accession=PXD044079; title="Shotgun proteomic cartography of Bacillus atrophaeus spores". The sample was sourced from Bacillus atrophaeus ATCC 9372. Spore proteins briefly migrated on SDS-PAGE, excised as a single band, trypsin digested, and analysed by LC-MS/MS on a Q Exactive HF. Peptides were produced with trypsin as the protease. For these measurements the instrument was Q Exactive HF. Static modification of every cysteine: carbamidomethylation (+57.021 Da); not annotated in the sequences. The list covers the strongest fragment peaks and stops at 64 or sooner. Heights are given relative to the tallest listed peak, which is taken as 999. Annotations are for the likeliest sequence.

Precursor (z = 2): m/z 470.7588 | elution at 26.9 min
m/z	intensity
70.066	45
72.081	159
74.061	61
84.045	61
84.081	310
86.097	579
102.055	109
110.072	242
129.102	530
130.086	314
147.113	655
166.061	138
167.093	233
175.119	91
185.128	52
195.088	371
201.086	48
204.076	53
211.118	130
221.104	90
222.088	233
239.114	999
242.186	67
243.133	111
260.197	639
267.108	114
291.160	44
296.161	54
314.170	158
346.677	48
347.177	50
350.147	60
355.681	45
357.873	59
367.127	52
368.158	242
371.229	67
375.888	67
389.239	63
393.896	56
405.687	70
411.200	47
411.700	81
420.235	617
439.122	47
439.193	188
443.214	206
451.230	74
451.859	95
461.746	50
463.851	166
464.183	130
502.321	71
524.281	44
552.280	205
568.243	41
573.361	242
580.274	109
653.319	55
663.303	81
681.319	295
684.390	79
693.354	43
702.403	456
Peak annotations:
239.114	b2
147.113	y1
260.197	y2
420.235	y7^2+
86.097	Imm-L/I
129.102	y1-H2O
702.403	y6
130.086	y1-NH3
84.081	Imm-K-NH3
681.319	b6
110.072	Imm-H
368.158	b3
573.361	y5
443.214	internal EALE
552.280	b5
439.193	b4
314.170	internal EAL
211.118	a2
267.108	internal HE
243.133	internal LE
102.055	Imm-E
221.104	b2-H2O
663.303	b6-H2O
684.390	y6-H2O
451.230	internal HEAL
502.321	y4
242.186	y2-H2O
371.229	y3-H2O
389.239	y3
84.045	Imm-E-H2O
74.061	a1
350.147	b3-H2O
296.161	internal EAL-H2O
185.128	internal AL
201.086	internal EA
411.200	a4
524.281	a5
Proposed sequence: THEALEIK
How sure: 0.99
Molecular formula: C41H69N11O14 | Monoisotopic mass: 939.5025 Da | Precursor mass error: +0.5 ppm | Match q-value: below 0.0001 | From protein: Large ribosomal subunit protein uL10 (rplJ, A0ABM5M3K1) | Observed mass: 939.503 Da | Stretches of unproven order: none